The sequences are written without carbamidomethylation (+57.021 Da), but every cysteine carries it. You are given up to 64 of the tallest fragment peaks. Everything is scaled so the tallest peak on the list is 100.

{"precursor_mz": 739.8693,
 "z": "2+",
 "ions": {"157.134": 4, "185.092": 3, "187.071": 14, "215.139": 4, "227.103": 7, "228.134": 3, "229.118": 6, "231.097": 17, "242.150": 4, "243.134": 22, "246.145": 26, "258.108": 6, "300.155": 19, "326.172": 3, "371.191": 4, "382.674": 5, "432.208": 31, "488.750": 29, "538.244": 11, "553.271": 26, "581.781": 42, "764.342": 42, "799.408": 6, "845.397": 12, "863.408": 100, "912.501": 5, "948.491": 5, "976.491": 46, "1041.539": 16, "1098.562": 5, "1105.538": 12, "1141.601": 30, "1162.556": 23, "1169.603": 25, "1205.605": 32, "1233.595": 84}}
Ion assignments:
246.145	y2
538.244	b4
764.342	b6
382.674	b6++
863.408	b7
432.208	b7++
976.491	b8
488.750	b8++
1105.538	b9
553.271	b9++
1162.556	b10
581.781	b10++
1233.595	b11
228.134	y2-H2O
229.118	y2-NH3
300.155	y3-NH3
799.408	b7-CH4SO
845.397	b7-H2O
1041.539	b9-CH4SO
1098.562	b10-CH4SO
1169.603	b11-CH4SO
948.491	a8
1205.605	a11
187.071	int(EG)
215.139	int(LE-CO)
227.103	int(PE)
242.150	int(GAI)
243.134	int(LE)
258.108	int(EGA)
326.172	int(PEV)
371.191	int(LEGA)
Best match: RYM(ox)APEVLEGAIN (0.99)
Modified residues: oxidation on M3
Chemical formula: C64H103N17O21S
Calculated mass: 1477.7235 Da
Mass error: +0.4 ppm
Share of listed intensity explained: 92%
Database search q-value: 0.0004
Measured neutral mass: 1477.724 Da
Residues the ladder does not order: R1-A4, P5-E6, I12-N13

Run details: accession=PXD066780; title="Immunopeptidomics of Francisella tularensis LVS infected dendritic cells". Protease treatment was omitted before the peptides were measured. Note that the instrument was Q Exactive.